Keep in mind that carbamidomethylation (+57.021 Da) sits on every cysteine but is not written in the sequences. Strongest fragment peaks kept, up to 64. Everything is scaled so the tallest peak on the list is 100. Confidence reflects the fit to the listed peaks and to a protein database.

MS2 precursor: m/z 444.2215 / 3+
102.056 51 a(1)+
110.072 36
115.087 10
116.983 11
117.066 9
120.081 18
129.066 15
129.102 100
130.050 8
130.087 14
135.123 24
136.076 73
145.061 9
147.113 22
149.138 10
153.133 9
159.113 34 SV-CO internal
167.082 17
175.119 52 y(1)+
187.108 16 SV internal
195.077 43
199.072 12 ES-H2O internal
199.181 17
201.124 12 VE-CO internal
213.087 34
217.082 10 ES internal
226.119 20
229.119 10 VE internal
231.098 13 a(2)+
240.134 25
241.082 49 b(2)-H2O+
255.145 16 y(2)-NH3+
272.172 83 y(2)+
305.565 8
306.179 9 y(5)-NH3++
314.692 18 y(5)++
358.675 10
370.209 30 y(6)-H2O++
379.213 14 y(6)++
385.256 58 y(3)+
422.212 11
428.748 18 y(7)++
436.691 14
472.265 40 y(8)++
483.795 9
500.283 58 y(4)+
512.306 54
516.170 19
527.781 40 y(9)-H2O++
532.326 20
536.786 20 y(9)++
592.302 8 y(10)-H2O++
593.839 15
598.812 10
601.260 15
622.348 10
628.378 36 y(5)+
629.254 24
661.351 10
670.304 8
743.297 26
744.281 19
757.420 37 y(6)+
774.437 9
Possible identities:
  EEESVEKDIPR (prob. 0.99)
PTMs: none
Calculated mass: 1329.6412 Da
Error: +1.1 ppm
Explained intensity: 48%
Bonds covered: 9 of 10
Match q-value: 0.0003
Protein match: Chitinase-like protein 3 (Chil3, O35744)
Species: Mus musculus
Measured neutral mass: 1329.643 Da
Specificity: one end was not made by the enzyme
Order not shown by the fragments: none

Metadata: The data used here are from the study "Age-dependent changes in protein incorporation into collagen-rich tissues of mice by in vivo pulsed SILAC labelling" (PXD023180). Sample species: Mus musculus. Conditions of this sample: treatment: pulsed SILAC heavy lysine diet. enzyme=trypsin. For these spectra the fragmentation method was HCD.